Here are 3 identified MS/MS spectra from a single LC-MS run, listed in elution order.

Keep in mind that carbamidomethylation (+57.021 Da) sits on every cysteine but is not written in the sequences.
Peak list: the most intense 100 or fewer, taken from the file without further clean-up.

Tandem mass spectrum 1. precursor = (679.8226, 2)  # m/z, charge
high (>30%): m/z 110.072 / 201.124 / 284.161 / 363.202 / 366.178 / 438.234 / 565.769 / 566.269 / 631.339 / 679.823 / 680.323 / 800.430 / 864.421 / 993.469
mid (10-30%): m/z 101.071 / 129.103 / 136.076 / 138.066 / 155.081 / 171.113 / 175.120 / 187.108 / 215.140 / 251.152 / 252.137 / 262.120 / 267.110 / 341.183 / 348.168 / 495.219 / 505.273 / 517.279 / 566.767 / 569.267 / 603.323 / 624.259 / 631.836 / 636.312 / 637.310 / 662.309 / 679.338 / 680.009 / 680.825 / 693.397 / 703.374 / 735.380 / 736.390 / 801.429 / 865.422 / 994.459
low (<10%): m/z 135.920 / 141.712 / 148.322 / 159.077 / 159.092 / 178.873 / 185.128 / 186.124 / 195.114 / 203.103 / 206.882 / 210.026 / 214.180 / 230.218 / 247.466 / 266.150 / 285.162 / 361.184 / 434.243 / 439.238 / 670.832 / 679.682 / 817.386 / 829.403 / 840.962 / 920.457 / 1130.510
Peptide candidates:
  DLHEEVMATASR, probability 99%
Formula: C55H91N17O21S
Bonds covered: 8 of 11
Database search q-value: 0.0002
Order not shown by the fragments: D1-L2, T9-S11
Fragment assignments: 565.769 y10(2+) | 680.323 precursor(2+) iso1 | 110.072 imm(H) | 993.469 y9 | 679.823 precursor(2+) | 864.421 y8 | 366.178 b3 | 566.269 y10(2+) iso1 | 201.124 a2 | 680.825 precursor(2+) iso2 | 735.380 y7 | 636.312 y6 | 175.120 y1 | 267.110 internal-HE | 348.168 b3-18 | 624.259 b5 | 495.219 b4 | 251.152 internal-LH | 736.390 y7 iso1 | 505.273 y5 | 865.422 y8 iso1 | 637.310 y6 iso1 | 566.767 y10(2+) iso2 | 1130.510 y10 | 159.077 internal-AS | 434.243 y4

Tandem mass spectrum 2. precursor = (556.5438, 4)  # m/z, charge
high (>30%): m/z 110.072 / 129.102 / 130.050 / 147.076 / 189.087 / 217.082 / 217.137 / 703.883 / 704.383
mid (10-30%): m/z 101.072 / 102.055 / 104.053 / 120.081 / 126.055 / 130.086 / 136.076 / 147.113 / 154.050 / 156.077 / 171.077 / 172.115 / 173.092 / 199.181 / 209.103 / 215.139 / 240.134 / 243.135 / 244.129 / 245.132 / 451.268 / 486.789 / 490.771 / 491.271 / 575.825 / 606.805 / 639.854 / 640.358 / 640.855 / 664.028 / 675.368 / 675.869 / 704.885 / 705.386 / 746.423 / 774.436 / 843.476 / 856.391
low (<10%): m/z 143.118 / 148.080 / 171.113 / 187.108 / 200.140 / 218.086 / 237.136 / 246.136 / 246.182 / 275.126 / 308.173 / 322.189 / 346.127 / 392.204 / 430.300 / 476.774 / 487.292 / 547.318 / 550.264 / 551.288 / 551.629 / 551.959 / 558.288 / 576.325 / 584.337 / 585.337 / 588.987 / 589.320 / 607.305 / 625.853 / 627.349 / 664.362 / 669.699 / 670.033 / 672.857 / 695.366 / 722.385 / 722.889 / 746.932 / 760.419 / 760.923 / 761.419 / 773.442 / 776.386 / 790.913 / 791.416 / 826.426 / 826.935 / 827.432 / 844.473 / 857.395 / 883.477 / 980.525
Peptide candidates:
  SEELIAHVAEGDAKDIDLAVK, probability 99%
Formula: C96H159N25O35
Bonds covered: 13 of 20
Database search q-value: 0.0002
Protein match: Aldehyde dehydrogenase domain-containing protein (AXG93_3825s1230, A0A176W9A7)
Organism: Marchantia polymorpha
Order not shown by the fragments: S1-E2, A9-D12, D15-D17, L18-A19
Fragment assignments: 189.087 a2 | 129.102 y1-18 | 217.082 b2 | 110.072 imm(H) | 147.113 y1 | 451.268 y8(2+) | 102.055 imm(E) | 486.789 y9(2+) | 130.086 y1-17 | 672.857 y13(2+) | 773.442 y7 | 430.300 y4 | 826.426 y16(2+) | 246.182 y2 | 669.699 y19(3+) | 791.416 y15(2+) iso1 | 670.033 y19(3+) iso1 | 589.320 y17(3+) iso1 | 308.173 internal-AHV | 322.189 internal-IAH | 346.127 b3 | 790.913 y15(2+) | 722.385 y14(2+) | 588.987 y17(3+) | 551.288 y16(3+) | 722.889 y14(2+) iso1 | 827.432 y16(2+) iso2 | 218.086 b2 iso1 | 487.292 y9(2+) iso1 | 826.935 y16(2+) iso1

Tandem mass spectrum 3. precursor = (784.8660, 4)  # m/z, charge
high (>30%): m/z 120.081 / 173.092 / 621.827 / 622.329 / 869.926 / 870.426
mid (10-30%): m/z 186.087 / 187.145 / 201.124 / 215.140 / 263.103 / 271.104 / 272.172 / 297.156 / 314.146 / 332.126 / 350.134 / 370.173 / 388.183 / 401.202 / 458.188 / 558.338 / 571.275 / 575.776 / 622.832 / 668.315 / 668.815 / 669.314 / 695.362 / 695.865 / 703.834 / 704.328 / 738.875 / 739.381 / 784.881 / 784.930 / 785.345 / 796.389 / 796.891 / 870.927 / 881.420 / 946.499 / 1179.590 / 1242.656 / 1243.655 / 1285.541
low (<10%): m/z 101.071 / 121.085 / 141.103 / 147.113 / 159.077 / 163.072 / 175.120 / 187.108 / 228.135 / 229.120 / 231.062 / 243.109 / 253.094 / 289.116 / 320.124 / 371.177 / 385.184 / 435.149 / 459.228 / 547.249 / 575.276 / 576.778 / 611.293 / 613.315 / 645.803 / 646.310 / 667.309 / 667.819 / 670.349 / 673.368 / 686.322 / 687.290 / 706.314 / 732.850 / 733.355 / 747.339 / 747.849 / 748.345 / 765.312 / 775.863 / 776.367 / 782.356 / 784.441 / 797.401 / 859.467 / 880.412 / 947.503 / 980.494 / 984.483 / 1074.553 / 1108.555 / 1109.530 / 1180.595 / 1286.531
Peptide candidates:
  VSSNTSGAFDGFDIFDSFPAQSSVDASKPR, probability 99%
Formula: C137H202N36O49
Bonds covered: 16 of 29
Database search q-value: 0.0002
Protein match: J domain-containing protein (AXG93_2189s1230, A0A176WQV3)
Organism: Marchantia polymorpha
Order not shown by the fragments: V1-S2, S3-N4, T5-A8, F9-D13, P19-A20, S23-V24, A26-K28
Fragment assignments: 120.081 imm(F) | 621.827 y12(2+) | 622.329 y12(2+) iso1 | 869.926 y16(2+) | 870.426 y16(2+) iso1 | 796.389 y15(2+) | 271.104 internal-SSN-18 | 1242.656 y12 | 870.927 y16(2+) iso2 | 370.173 b4-18 | 695.362 y13(2+) | 946.499 y9 | 796.891 y15(2+) iso1 | 622.832 y12(2+) iso2 | 738.875 y14(2+) | 263.103 internal-FD | 739.381 y14(2+) iso1 | 272.172 y2 | 1285.541 b13 | 388.183 b4 | 704.328 b8 | 695.865 y13(2+) iso1 | 332.126 internal-FDS-18 | 297.156 internal-PAQ | 1243.655 y12 iso1 | 201.124 internal-DI-28 | 558.338 y5 | 350.134 internal-FDS | 101.071 imm(Q) | 320.124 internal-FDG | 1074.553 y10 | 859.467 y8 | 613.315 y12-17(2+) | 371.177 b4-18 iso1 | 673.368 y6 | 687.290 b8-17 | 686.322 b8-18 | 435.149 internal-DGFD | 947.503 y9 iso1 | 175.120 y1 | 187.108 b2 | 121.085 imm(F) iso1 | 229.120 internal-DI | 159.077 internal-AS | 289.116 internal-SSN

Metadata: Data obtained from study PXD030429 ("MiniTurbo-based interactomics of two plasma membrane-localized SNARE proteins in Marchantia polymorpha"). Source organism: Marchantia polymorpha. The enzyme used for digestion was trypsin. Spectra were recorded on Q Exactive using HCD fragmentation.